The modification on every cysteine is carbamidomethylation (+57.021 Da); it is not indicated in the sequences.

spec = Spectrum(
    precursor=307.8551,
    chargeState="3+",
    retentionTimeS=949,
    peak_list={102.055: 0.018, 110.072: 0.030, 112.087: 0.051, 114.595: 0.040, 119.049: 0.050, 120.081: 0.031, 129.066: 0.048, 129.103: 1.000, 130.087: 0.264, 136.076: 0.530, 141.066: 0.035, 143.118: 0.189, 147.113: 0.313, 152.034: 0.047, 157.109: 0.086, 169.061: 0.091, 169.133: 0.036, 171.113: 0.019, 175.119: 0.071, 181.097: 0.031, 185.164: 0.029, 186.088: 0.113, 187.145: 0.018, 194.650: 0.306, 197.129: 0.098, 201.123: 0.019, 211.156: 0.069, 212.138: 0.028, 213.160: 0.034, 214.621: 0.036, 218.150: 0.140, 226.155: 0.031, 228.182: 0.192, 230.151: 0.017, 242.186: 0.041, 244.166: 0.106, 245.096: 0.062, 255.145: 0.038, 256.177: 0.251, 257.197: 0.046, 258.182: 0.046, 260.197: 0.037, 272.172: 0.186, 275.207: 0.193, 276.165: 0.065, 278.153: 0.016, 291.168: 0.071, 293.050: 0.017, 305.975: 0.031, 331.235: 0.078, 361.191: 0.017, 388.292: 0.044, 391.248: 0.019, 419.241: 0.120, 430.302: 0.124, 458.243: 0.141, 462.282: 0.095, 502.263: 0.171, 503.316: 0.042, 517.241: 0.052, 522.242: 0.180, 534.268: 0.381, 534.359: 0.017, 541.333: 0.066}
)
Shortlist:
1. RVYDLKK	moderate, 70%
2. RVYDIKK	very low, 30%
Leucine and isoleucine cannot be told apart here.
Measured neutral mass: 920.543 Da
Interpreted peaks for the leading candidate: {"147.113": "y(1)", "275.207": "y(2)", "388.292": "y(3)", "194.650": "y(3)^2", "503.316": "y(4)", "256.177": "b(2)", "419.241": "b(3)", "534.268": "b(4)", "129.103": "y(1)-H2O", "130.087": "y(1)-NH3", "257.197": "y(2)-H2O", "258.182": "y(2)-NH3", "120.081": "b(2)-NH3^2", "517.241": "b(4)-NH3", "228.182": "a(2)", "391.248": "a(3)", "242.186": "internal LK", "112.087": "R-NH3 immonium", "136.076": "Y immonium"}

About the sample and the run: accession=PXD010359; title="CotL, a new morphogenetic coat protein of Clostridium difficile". The sample was taken from Clostridioides difficile 630. The sample: strain: 630; material: spores; extract: total spore proteins, urea 8 M. Digest: trypsin. Instrument = Q Exactive HF; fragmentation = HCD.